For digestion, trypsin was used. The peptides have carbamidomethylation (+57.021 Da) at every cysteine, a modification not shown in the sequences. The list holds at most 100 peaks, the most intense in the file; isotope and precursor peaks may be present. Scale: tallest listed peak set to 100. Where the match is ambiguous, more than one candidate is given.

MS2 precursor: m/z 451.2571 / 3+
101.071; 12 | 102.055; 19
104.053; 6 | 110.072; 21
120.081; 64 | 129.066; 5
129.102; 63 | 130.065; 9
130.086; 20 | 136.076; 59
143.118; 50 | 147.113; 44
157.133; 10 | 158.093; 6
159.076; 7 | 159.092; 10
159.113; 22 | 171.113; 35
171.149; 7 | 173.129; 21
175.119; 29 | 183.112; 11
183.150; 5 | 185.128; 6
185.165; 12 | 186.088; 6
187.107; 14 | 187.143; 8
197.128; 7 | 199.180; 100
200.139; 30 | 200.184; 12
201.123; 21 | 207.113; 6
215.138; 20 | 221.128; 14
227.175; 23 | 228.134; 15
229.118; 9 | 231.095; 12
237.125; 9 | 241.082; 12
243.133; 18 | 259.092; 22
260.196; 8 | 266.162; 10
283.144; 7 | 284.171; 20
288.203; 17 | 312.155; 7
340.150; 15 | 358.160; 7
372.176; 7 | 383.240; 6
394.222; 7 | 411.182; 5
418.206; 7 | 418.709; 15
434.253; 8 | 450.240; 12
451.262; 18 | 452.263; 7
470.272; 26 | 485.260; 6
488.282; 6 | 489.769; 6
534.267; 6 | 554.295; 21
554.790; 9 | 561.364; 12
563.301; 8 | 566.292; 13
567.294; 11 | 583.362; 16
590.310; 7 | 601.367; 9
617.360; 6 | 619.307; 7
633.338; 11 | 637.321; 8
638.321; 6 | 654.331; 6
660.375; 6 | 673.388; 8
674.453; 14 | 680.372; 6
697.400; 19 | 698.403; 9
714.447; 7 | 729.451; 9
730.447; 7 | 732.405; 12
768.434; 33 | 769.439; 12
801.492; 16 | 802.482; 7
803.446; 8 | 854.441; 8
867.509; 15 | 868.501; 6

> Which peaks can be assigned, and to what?
m/z 147.113: y1 +K
m/z 284.171: y2 +H
m/z 383.240: y3 +V
m/z 470.272: y4 +S
m/z 583.362: y5 +L
m/z 697.400: y6 +N
m/z 768.434: y7 +A
m/z 867.509: y8 +V
m/z 434.253: y8++
m/z 563.301: y10++ +EE
m/z 227.175: b2 +LI
m/z 485.260: b4 +EE
m/z 129.102: y1-H2O
m/z 130.086: y1-NH3
m/z 266.162: y2-H2O
m/z 452.263: y4-H2O
m/z 680.372: y6-NH3
m/z 489.769: y9-H2O++
m/z 554.295: y10-H2O++
m/z 199.180: a2
m/z 340.150: internal-EEV-H2O
m/z 358.160: internal-EEV
m/z 372.176: internal-IEE
m/z 102.055: immonium E
m/z 110.072: immonium H
m/z 200.184: a2 M+1
m/z 698.403: y6 M+1
m/z 769.439: y7 M+1

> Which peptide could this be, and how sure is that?
LIEEVANLSVHK - 99%

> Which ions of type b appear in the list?
b2 and b4.

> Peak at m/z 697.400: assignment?
It is y6 at m/z 697.400: the last 6 residues (NLSVHK), charge 1+.

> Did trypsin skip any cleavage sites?
Count: 0.